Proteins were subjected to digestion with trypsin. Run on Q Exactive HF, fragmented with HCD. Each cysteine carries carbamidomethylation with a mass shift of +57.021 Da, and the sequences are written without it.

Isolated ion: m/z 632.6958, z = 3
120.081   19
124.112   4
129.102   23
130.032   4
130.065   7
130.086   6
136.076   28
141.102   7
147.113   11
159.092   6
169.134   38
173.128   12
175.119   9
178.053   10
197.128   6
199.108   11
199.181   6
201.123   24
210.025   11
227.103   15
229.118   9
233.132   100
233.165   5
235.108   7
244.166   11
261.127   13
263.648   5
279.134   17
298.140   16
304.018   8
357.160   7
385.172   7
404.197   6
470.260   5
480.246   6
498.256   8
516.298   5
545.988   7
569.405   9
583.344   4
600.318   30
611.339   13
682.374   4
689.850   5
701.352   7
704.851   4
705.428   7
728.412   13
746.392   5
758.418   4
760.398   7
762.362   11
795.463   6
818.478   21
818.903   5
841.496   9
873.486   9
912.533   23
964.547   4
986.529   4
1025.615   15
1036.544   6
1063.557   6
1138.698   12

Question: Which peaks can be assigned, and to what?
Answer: 147.113: y1, 244.166: y2, 404.197: y3, 600.318: y5, 728.412: y6, 841.496: y7, 912.533: y8, 1025.615: y9, 1138.698: y10, 705.428: y13++, 818.478: y15++, 545.988: y15+++, 261.127: b2, 129.102: y1-H2O, 130.086: y1-NH3, 197.128: b2-CH4SO, 233.132: a2, 298.140: PEA internal, 357.160: PVC internal, 385.172: PEAS internal, 498.256: PEASL internal, 611.339: PEASLL internal

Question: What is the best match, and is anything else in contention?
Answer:
#1 M(ox)LPEASLLIAIKPVCPK [0.99]